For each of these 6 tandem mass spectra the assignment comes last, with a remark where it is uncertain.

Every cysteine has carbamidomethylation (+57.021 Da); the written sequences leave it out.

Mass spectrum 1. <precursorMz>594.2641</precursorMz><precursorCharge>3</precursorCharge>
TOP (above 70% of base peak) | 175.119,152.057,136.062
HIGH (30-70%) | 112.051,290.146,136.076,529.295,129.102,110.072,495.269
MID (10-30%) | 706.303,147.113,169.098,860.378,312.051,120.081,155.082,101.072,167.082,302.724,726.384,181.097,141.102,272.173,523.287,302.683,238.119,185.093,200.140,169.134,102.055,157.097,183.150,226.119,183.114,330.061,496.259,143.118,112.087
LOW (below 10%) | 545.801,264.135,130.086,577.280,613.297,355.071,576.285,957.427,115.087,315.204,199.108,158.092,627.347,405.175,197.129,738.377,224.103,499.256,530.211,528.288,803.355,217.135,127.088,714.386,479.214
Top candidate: APT(+79.97)PTYIPGPSVDDDR, probability 0.70 or APTPT(+79.97)YIPGPSVDDDR, probability 0.30
Localization is not certain.
What each peak is, assuming the first:
mz,ion
175.119,y1 +R
290.146,y2 +D
405.175,y3 +D
706.303,y6 +SVD
803.355,y7 +P
860.378,y8 +G
957.427,y9 +P
479.214,y9++
169.098,b2 +AP
158.092,y1-NH3
613.297,b6-H3PO4
726.384,b7-H3PO4
141.102,a2
112.087,R-NH3 immonium
136.076,Y immonium

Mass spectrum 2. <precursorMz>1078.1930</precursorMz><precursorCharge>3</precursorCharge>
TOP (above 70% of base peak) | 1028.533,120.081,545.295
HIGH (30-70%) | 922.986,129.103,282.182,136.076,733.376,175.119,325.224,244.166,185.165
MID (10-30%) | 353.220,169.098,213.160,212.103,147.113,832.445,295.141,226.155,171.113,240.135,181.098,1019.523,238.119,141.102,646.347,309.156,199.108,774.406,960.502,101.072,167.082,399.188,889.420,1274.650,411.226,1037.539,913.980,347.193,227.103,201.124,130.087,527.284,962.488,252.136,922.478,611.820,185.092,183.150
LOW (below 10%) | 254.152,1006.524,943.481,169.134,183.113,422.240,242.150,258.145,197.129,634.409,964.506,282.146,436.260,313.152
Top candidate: VLS(+79.97)APALETGPDKFFAAYGGSLQVSTPTAEK, probability 0.35 or VLSAPALET(+79.97)GPDKFFAAYGGSLQVSTPTAEK, probability 0.35 or VLSAPALETGPDKFFAAY(+79.97)GGSLQVSTPTAEK, probability 0.15 or VLSAPALETGPDKFFAAYGGS(+79.97)LQVSTPTAEK, probability 0.05
Localization is not certain.
What each peak is, assuming the first:
mz,ion
147.113,y1 +K
347.193,y3 +AE
545.295,y5 +PT
646.347,y6 +T
733.376,y7 +S
832.445,y8 +V
960.502,y9 +Q
213.160,b2 +VL
129.103,y1-H2O
130.087,y1-NH3
258.145,y2-H2O
527.284,y5-H2O
943.481,y9-NH3
282.182,b3-H3PO4
353.220,b4-H3PO4
185.165,a2
240.135,internal-APA
399.188,internal-PTAE
411.226,internal-PALE
101.072,Q immonium
120.081,F immonium
136.076,Y immonium

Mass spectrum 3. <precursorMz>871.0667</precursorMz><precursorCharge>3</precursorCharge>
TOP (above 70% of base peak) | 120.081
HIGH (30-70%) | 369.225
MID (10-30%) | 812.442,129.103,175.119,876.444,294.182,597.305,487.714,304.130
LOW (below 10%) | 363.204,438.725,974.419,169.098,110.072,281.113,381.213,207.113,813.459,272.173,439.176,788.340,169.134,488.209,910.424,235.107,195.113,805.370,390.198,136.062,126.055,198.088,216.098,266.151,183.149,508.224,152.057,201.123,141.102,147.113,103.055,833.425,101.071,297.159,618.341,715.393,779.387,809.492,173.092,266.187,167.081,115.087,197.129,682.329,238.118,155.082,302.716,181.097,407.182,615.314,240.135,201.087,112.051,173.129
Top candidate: VMNNQFAPPVSFSFAPPPM(+15.99)S(+79.97)PPR, probability 0.90
Calculated mass: 2610.1801 Da
What each peak is:
mz,ion
175.119,y1 +R
272.173,y2 +P
369.225,y3 +P
974.419,y8
487.714,y8++
805.370,b7
779.387,y7-H3PO4
390.198,y7-H3PO4++
876.444,y8-H3PO4
910.424,y8-CH4SO
438.725,y8-H3PO4++
788.340,b7-NH3
141.102,internal-AP-CO
169.098,internal-AP
169.134,internal-PV-CO
195.113,internal-PP
197.129,internal-PV
207.113,internal-SF-CO
235.107,internal-SF
266.151,internal-APP
294.182,internal-PPV
363.204,internal-APPP
381.213,internal-PPVS
615.314,internal-PPVSFS
101.071,Q immonium
120.081,F immonium

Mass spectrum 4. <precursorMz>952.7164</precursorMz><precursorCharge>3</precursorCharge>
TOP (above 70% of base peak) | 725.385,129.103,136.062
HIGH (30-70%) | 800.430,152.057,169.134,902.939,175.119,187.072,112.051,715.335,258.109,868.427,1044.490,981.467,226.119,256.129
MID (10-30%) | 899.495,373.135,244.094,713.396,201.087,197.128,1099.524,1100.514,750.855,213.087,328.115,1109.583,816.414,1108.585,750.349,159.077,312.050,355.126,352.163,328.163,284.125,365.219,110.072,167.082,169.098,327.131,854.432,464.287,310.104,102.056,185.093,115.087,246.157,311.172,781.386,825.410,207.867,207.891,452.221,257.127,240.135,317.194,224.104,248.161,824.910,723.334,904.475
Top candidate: ADGEAEGS(+79.97)PESSASGS(+79.97)GPSHVSGPEIAAR, probability 0.30 or ADGEAEGS(+79.97)PESSASGSGPS(+79.97)HVSGPEIAAR, probability 0.30 or ADGEAEGS(+79.97)PESSAS(+79.97)GSGPSHVSGPEIAAR, probability 0.20 or ADGEAEGS(+79.97)PESS(+79.97)ASGSGPSHVSGPEIAAR, probability 0.05
Localization is not certain.
What each peak is, assuming the first:
mz,ion
175.119,y1 +R
246.157,y2 +A
317.194,y3 +A
713.396,y7
800.430,y8 +S
899.495,y9 +V
187.072,b2 +AD
244.094,b3 +G
373.135,b4 +E
781.386,y17-H3PO4++
824.910,y18-H3PO4++
868.427,y19-H3PO4++
981.467,y21-H3PO4++
355.126,b4-H2O
159.077,a2
258.109,internal-GEA
284.125,internal-GPE
102.056,E immonium
110.072,H immonium
825.410,y18-H3PO4++ M+1

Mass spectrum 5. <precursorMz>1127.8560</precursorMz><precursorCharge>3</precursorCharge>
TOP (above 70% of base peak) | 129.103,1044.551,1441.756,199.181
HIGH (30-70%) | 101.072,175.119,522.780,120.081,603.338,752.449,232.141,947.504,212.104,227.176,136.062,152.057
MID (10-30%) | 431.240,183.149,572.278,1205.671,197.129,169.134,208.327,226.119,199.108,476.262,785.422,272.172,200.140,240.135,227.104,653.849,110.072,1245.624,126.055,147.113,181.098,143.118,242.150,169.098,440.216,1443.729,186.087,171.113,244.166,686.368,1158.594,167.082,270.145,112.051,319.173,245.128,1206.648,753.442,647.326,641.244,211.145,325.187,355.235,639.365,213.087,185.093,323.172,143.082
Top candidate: LLQGSSDDAGDGSES(+79.97)EIAKPVSNPPMSSILGSR, probability 0.25 or LLQGSSDDAGDGS(+79.97)ESEIAKPVSNPPMSSILGSR, probability 0.25 or LLQGSS(+79.97)DDAGDGSESEIAKPVSNPPMSSILGSR, probability 0.20 or LLQGS(+79.97)SDDAGDGSESEIAKPVSNPPMSSILGSR, probability 0.20
Localization is not certain.
What each peak is, assuming the first:
mz,ion
175.119,y1 +R
319.173,y3 +GS
947.504,y9
1044.551,y10 +P
522.780,y10++
1158.594,y11 +N
1245.624,y12 +S
1441.756,y14 +PV
785.422,y15++ +K
227.176,b2 +LL
355.235,b3 +Q
245.128,y2-NH3
199.181,a2
101.072,Q immonium

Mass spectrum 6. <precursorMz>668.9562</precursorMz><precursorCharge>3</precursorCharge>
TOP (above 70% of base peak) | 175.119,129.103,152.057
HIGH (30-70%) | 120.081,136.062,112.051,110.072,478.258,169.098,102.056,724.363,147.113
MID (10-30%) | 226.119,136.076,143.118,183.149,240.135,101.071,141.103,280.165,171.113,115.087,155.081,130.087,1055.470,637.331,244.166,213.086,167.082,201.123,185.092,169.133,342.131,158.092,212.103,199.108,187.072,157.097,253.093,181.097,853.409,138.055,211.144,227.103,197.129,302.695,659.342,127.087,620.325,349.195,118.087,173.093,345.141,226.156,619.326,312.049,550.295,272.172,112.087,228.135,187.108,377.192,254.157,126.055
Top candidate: EKS(+79.97)PSGNGLSDESSFLDR, probability 0.70 or EKSPS(+79.97)GNGLSDESSFLDR, probability 0.20
Localization is not certain.
What each peak is, assuming the first:
mz,ion
175.119,y1 +R
550.295,y4 +FLD
637.331,y5 +S
724.363,y6 +S
853.409,y7 +E
1055.470,y9 +SD
158.092,y1-NH3
619.326,y5-H2O
240.135,b2-H2O
253.093,b4-NH3++
102.056,a1
112.087,R-NH3 immonium
120.081,F immonium

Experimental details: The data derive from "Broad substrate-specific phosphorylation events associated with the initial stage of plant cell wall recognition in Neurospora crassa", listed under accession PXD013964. Species: Neurospora crassa. Proteolysis: trypsin. Mass spectrometer used: Q Exactive.